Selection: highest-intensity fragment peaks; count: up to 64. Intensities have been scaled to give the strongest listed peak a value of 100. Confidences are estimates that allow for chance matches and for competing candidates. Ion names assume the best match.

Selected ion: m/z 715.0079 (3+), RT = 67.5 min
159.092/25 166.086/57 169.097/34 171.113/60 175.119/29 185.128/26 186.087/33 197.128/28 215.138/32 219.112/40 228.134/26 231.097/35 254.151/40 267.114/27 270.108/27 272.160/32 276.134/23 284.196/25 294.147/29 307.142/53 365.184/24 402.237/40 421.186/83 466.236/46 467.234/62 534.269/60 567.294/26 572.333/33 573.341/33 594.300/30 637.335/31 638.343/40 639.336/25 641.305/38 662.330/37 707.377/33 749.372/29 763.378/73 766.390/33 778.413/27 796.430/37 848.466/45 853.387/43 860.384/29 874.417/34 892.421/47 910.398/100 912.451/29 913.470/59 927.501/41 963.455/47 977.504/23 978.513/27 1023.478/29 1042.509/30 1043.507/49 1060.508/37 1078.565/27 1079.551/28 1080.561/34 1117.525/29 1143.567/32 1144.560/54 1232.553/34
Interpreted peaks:
| m/z | ion |
|---|---|
| 175.119 | y1 +R |
| 641.305 | y5 |
| 853.387 | y7 +PD |
| 910.398 | y8 +G |
| 1023.478 | y9 +L |
| 860.384 | b9 |
| 254.151 | b3-CH4SO |
| 219.112 | a2 |
Best match: VM[Oxidation]AGGLEGEIFLGPDAEEHR
Conf.: 90%
Modified residues: oxidation on M2 | Chemical formula: C92H143N25O32S | Matched intensity: 14% | Protein match: Uncharacterized protein (DPMN_165466, A0A9D4EWX0) | Protein positions: 47-66 | Species: Dreissena polymorpha | Observed mass: 2142.002 Da | Order not fixed by the main ion series: V1-E9, I10-F11, P14-D15, A16-H19

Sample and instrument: This one is from Dreissena polymorpha. The digest was prepared with trypsin. Tandem mass spectra were obtained on Q Exactive HF.